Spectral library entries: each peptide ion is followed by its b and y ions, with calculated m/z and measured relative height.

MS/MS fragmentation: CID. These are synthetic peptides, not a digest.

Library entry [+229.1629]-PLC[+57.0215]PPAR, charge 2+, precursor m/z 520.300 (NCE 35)
(175.119 21) y_1
(246.156 2) y_2
(327.223 3) b_1
(343.209 7) y_3
(440.307 51) b_2
(600.292 100) y_5
(697.390 4) b_4
(713.376 11) y_6
(794.443 2) b_5
(865.480 36) b_6

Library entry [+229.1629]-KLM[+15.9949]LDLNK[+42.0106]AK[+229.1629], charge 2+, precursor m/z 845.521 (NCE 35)
(358.265 6) b_1
(376.276 100) y_1
(447.313 4) y_2
(471.349 9) b_2
(480.293 2) b_6++
(537.315 4) b_7++
(610.350 37) y_8++
(617.418 13) y_3
(618.385 49) b_3
(622.368 4) b_8++
(657.886 27) b_9++
(666.892 47) y_9++
(731.461 49) y_4
(846.496 1) b_5
(959.572 8) y_6
(1072.656 51) y_7
(1073.623 18) b_7
(1219.692 31) y_8
(1243.728 2) b_8
(1314.765 69) b_9
(1332.776 24) y_9

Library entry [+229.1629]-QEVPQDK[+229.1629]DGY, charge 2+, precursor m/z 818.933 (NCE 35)
(358.229 11) b_1
(487.271 51) b_2
(586.340 50) b_3
(642.372 7) b_7++
(683.393 1) b_4
(699.885 100) b_8++
(711.387 49) y_4
(728.396 9) b_9++
(811.451 1) b_5
(826.414 3) y_5
(926.478 45) b_6
(954.473 1) y_6
(1051.526 80) y_7
(1150.594 16) y_8
(1279.637 8) y_9

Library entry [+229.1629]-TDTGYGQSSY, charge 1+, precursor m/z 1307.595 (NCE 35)
(446.245 100) b_2
(484.204 1) y_4
(541.225 2) y_5
(547.292 29) b_3
(604.314 43) b_4
(761.310 4) y_7
(767.377 67) b_5
(824.399 48) b_6
(862.358 4) y_8
(952.457 79) b_7
(977.385 3) y_9
(1039.489 51) b_8
(1126.521 36) b_9

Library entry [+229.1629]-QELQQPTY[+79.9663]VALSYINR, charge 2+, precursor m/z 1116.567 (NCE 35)
(358.229 13) b_1
(402.246 4) y_3
(487.271 35) b_2
(565.309 11) y_4
(600.355 27) b_3
(640.308 3) y_10++
(652.341 32) y_5
(688.834 2) y_11++
(728.414 65) b_4
(765.425 16) y_6
(816.893 2) y_13++
(836.462 25) y_7
(856.473 100) b_5
(873.435 3) y_14++
(935.531 14) y_8
(937.956 2) y_15++
(953.525 3) b_6
(1054.573 20) b_7
(1178.561 5) y_9
(1279.608 11) y_10
(1297.603 15) b_8
(1376.661 76) y_11
(1396.671 13) b_9
(1467.708 14) b_10
(1504.720 1) y_12
(1580.792 19) b_11
(1632.778 1) y_13
(1667.824 1) b_12
(1745.862 13) y_14
(1874.905 3) y_15
(1943.972 4) b_14

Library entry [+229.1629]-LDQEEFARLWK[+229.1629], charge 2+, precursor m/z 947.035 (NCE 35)
(343.254 7) b_1
(376.276 15) y_1
(458.281 41) b_2
(525.327 4) y_6++
(562.355 13) y_2
(586.340 8) b_3
(589.848 8) y_7++
(609.819 6) b_8++
(654.369 2) y_8++
(666.361 3) b_9++
(675.439 16) y_3
(715.382 18) b_4
(718.398 100) y_9++
(759.401 10) b_10++
(775.912 12) y_10++
(831.540 8) y_4
(844.425 23) b_5
(902.577 12) y_5
(991.493 9) b_6
(1049.646 24) y_6
(1062.531 7) b_7
(1178.688 17) y_7
(1218.632 9) b_8
(1307.731 8) y_8
(1331.716 4) b_9
(1435.790 26) y_9
(1517.795 9) b_10
(1550.816 11) y_10

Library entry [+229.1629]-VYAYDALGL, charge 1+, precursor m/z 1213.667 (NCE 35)
(492.302 10) b_2
(563.339 17) b_3
(726.402 14) b_4
(841.429 100) b_5
(885.435 1) y_8
(912.466 79) b_6
(1025.551 88) b_7
(1082.572 37) b_8

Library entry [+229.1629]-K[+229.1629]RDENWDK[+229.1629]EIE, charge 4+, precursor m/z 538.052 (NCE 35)
(261.145 2) y_2
(286.857 4) b_3+++
(329.871 3) b_4+++
(367.885 2) b_5+++
(429.782 5) b_3++
(468.254 19) b_7+++
(494.303 15) b_4++
(551.324 1) b_5++
(581.801 2) y_7++
(587.428 21) b_1
(630.354 100) b_9+++
(668.049 16) b_10+++
(701.878 8) b_7++
(747.445 4) y_4
(862.472 1) y_5

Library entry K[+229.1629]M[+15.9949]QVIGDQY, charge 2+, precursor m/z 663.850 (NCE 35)
(310.140 9) y_2
(366.717 4) b_4++
(423.259 3) b_5++
(425.167 3) y_3
(451.770 2) b_6++
(482.188 19) y_4
(505.301 8) b_2
(509.284 13) b_7++
(573.313 100) b_8++
(595.272 32) y_5
(633.359 25) b_3
(694.341 5) y_6
(732.428 40) b_4
(822.399 5) y_7
(845.512 69) b_5
(902.533 9) b_6
(1017.560 20) b_7

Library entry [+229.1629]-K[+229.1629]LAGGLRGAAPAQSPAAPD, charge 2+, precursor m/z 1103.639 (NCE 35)
(470.225 3) y_5
(557.257 1) y_6
(604.805 2) y_13++
(641.922 3) b_9++
(677.440 7) b_10++
(761.485 3) b_12++
(825.514 15) b_13++
(853.405 9) y_9
(869.030 31) b_14++
(924.442 2) y_10
(953.075 31) b_16++
(988.594 100) b_17++
(1037.120 2) b_18++
(1052.501 1) y_12
(1154.777 5) b_7
(1211.799 2) b_8
(1282.836 8) b_9
(1353.873 35) b_10
(1521.963 3) b_12
(1650.021 6) b_13
(1737.054 6) b_14

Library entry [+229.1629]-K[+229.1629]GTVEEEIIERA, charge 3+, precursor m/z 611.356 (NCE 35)
(246.156 4) y_2
(294.218 2) b_1++
(322.728 2) b_2++
(373.252 6) b_3++
(375.199 1) y_3
(422.786 5) b_4++
(487.308 14) b_5++
(488.283 5) y_4
(551.829 18) b_6++
(587.428 100) b_1
(601.367 7) y_5
(616.350 22) b_7++
(672.892 31) b_8++
(729.434 12) b_9++
(730.409 7) y_6
(793.956 15) b_10++
(859.452 5) y_7
(988.495 4) y_8
(1087.563 2) y_9
(1245.632 2) y_11

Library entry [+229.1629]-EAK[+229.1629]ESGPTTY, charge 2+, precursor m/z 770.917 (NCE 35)
(283.129 3) y_2
(430.250 15) b_2
(481.229 6) y_4
(502.295 32) b_5++
(530.806 23) b_6++
(538.251 4) y_5
(579.332 22) b_7++
(625.283 4) y_6
(629.856 60) b_8++
(680.380 100) b_9++
(754.325 12) y_7
(787.508 6) b_3
(916.550 22) b_4
(1003.582 15) b_5
(1060.604 24) b_6
(1111.583 17) y_8
(1182.620 1) y_9
(1258.704 3) b_8

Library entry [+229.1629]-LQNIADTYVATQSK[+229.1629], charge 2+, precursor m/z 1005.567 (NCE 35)
(343.254 8) b_1
(376.276 8) y_1
(463.308 16) y_2
(471.313 14) b_2
(585.356 33) b_3
(591.366 12) y_3
(692.414 28) y_4
(698.440 30) b_4
(763.451 42) y_5
(769.477 21) b_5
(770.414 5) y_12++
(862.520 23) y_6
(884.504 100) b_6
(985.552 12) b_7
(1025.583 14) y_7
(1126.631 82) y_8
(1148.615 19) b_8
(1241.657 25) y_9
(1247.683 26) b_9
(1312.695 44) y_10
(1318.720 18) b_10
(1419.768 6) b_11
(1425.779 7) y_11
(1539.822 10) y_12
(1547.827 5) b_12
(1634.859 3) b_13
(1667.880 8) y_13